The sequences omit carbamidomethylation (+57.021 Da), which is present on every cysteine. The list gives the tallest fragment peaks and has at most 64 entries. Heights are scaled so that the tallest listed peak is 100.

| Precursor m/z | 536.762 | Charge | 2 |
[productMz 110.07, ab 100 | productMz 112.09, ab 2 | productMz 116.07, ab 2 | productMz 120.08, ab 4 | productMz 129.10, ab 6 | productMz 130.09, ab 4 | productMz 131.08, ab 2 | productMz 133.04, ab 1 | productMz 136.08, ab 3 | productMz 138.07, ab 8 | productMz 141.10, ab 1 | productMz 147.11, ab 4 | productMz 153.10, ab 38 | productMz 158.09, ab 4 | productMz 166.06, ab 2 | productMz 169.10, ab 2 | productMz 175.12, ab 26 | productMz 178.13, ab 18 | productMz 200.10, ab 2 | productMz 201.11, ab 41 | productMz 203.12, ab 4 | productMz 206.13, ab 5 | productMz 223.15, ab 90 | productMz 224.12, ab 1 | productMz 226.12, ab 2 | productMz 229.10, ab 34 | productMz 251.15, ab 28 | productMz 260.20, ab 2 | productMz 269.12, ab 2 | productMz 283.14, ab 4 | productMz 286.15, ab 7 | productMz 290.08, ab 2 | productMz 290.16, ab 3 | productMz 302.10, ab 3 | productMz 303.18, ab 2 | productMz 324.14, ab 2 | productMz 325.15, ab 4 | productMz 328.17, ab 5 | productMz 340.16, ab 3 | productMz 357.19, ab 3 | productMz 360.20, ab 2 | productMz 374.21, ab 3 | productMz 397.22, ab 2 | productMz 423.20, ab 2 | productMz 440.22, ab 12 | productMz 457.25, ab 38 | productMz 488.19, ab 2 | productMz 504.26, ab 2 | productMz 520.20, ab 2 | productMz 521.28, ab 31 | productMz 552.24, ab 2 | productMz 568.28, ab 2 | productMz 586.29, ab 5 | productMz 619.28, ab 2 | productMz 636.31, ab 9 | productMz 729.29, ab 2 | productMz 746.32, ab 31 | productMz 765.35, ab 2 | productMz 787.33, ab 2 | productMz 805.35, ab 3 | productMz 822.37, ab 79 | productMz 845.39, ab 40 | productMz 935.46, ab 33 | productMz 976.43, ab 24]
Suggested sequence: HIGEDFAQR (confidence 99%)
Mods: none
Matched intensity: 54%
Peak identities:
imm. H	110.07
imm. R-17	112.09
imm. F	120.08
y1-17	158.09
y1	175.12
internal AQ	200.10
a2	223.15
b2	251.15
y2-17	286.15
b3-18	290.16
internal GED	302.10
y2	303.18
y3-17	357.19
y3	374.21
y4-17	504.26
y4	521.28
b5	552.24
y5-17	619.28
y5	636.31
y6	765.35
y7-17	805.35
y7	822.37
y8	935.46

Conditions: The study's record names Spodoptera frugiperda and Trichoplusia ni. Conditions of this sample: strain: Sf21; material: cells; extract: tryptic peptides, high pH reversed-phase prefractionated; method: MaxQuant Andromeda peak list, HCD FTMS. Digestion: trypsin. These are deconvoluted peaks, so an ion of higher charge, the precursor included, can appear at its 1+ m/z.